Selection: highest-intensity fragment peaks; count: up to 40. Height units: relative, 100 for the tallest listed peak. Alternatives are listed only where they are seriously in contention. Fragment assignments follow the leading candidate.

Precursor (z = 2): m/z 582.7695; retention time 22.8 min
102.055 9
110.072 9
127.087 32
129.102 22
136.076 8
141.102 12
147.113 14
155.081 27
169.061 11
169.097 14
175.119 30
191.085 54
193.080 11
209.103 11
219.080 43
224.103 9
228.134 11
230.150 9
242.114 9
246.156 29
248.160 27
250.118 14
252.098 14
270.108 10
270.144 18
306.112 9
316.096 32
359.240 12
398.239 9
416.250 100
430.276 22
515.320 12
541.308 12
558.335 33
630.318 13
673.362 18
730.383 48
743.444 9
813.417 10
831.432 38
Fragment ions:
| m/z | ion |
|---|---|
| 102.055 | a1 |
| 169.061 | b2-18 |
| 175.119 | y1 |
| 246.156 | y2 |
| 270.108 | b3-64 |
| 306.112 | a3 |
| 316.096 | b3-18 |
| 359.240 | y3 |
| 430.276 | y4 |
| 541.308 | y5-17 |
| 558.335 | y5 |
| 673.362 | y6 |
| 730.383 | y7 |
| 813.417 | y8-18 |
| 831.432 | y8 |
Possible peptides:
1. EGM(ox)TGDQALAR, probability 99%
Mods: oxidation on M3 | Elemental formula: C45H77N15O19S | Theoretical neutral mass: 1163.5241 Da | Precursor error: +0.3 ppm | Intensity explained: 39% | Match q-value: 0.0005 | Measured neutral mass: 1163.524 Da

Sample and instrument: Sample species: Synechococcus elongatus PCC 7942 = FACHB-805. Experimental condition: strain: PCC 7942; material: isolated thylakoid membranes; genotype: wild type; medium: BG11; treatment: growth light (40 µmol photons m-2 s-1); time: 14 days. Cleavage enzyme: trypsin. Mass spectrometer: Q Exactive.